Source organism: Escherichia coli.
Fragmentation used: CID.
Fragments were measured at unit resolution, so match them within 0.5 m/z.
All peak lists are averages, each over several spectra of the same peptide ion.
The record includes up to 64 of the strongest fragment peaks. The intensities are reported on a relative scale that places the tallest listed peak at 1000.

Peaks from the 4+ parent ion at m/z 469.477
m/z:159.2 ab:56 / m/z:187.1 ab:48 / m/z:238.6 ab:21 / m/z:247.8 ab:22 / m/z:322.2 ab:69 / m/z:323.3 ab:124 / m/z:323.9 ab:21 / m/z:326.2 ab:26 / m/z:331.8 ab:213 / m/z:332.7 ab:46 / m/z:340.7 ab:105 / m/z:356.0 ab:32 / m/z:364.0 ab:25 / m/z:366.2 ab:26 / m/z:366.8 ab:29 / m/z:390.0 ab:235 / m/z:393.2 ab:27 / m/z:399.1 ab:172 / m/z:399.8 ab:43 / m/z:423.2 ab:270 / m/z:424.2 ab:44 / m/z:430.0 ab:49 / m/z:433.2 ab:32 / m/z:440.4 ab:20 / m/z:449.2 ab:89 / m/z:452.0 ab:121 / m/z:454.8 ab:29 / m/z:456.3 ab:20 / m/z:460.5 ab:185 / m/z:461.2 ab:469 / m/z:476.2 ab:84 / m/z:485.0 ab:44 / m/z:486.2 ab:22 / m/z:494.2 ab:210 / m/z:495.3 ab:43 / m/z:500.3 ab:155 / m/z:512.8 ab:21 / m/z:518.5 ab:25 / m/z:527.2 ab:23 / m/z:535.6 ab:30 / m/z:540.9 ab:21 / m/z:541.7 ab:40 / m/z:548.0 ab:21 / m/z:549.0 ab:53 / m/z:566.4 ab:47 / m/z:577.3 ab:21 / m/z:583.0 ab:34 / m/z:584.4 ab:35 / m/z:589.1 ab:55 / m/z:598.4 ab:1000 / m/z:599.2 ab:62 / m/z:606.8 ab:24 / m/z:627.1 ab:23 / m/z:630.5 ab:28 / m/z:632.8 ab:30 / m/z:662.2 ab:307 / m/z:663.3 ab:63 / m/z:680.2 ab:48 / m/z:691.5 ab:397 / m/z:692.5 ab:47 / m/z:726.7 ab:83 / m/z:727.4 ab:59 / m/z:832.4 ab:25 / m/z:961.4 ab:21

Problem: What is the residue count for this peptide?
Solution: Length: 16 residues.

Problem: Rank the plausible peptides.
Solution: SM[Oxidation]EKPSDHAPVWATFR
Posterior probability: 0.99

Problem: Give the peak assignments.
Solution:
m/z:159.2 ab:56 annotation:? / m/z:187.1 ab:48 annotation:? / m/z:238.6 ab:21 annotation:? / m/z:247.8 ab:22 annotation:? / m/z:322.2 ab:69 annotation:y2 / m/z:323.3 ab:124 annotation:? / m/z:323.9 ab:21 annotation:? / m/z:326.2 ab:26 annotation:? / m/z:331.8 ab:213 annotation:? / m/z:332.7 ab:46 annotation:? / m/z:340.7 ab:105 annotation:y5^2+ / m/z:356.0 ab:32 annotation:? / m/z:364.0 ab:25 annotation:b3 / m/z:366.2 ab:26 annotation:? / m/z:366.8 ab:29 annotation:? / m/z:390.0 ab:235 annotation:? / m/z:393.2 ab:27 annotation:? / m/z:399.1 ab:172 annotation:b11^3+ / m/z:399.8 ab:43 annotation:? / m/z:423.2 ab:270 annotation:y3 / m/z:424.2 ab:44 annotation:y3 M+1 / m/z:430.0 ab:49 annotation:? / m/z:433.2 ab:32 annotation:? / m/z:440.4 ab:20 annotation:? / m/z:449.2 ab:89 annotation:? / m/z:452.0 ab:121 annotation:? / m/z:454.8 ab:29 annotation:? / m/z:456.3 ab:20 annotation:? / m/z:460.5 ab:185 annotation:? / m/z:461.2 ab:469 annotation:b12^3+ / m/z:476.2 ab:84 annotation:y4-H2O / m/z:485.0 ab:44 annotation:? / m/z:486.2 ab:22 annotation:? / m/z:494.2 ab:210 annotation:y4 / m/z:495.3 ab:43 annotation:y4 M+1 / m/z:500.3 ab:155 annotation:b9^2+ / m/z:512.8 ab:21 annotation:? / m/z:518.5 ab:25 annotation:? / m/z:527.2 ab:23 annotation:? / m/z:535.6 ab:30 annotation:? / m/z:540.9 ab:21 annotation:? / m/z:541.7 ab:40 annotation:? / m/z:548.0 ab:21 annotation:? / m/z:549.0 ab:53 annotation:? / m/z:566.4 ab:47 annotation:? / m/z:577.3 ab:21 annotation:? / m/z:583.0 ab:34 annotation:? / m/z:584.4 ab:35 annotation:? / m/z:589.1 ab:55 annotation:? / m/z:598.4 ab:1000 annotation:b11^2+ / m/z:599.2 ab:62 annotation:? / m/z:606.8 ab:24 annotation:? / m/z:627.1 ab:23 annotation:? / m/z:630.5 ab:28 annotation:? / m/z:632.8 ab:30 annotation:? / m/z:662.2 ab:307 annotation:y5-H2O / m/z:663.3 ab:63 annotation:? / m/z:680.2 ab:48 annotation:y5 / m/z:691.5 ab:397 annotation:b12^2+ / m/z:692.5 ab:47 annotation:? / m/z:726.7 ab:83 annotation:b13^2+ / m/z:727.4 ab:59 annotation:? / m/z:832.4 ab:25 annotation:? / m/z:961.4 ab:21 annotation:?

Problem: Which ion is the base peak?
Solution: m/z 598.4 is due to b11^2+, that is, the first 11 residues (SMEKPSDHAPV), charge 2+.

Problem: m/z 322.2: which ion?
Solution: m/z 322.2 represents y2, namely the last 2 residues (FR), charge 1+.

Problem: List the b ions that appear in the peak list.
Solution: b3, b9, b11, b12 and b13.

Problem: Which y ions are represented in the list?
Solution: y2, y3, y4 and y5.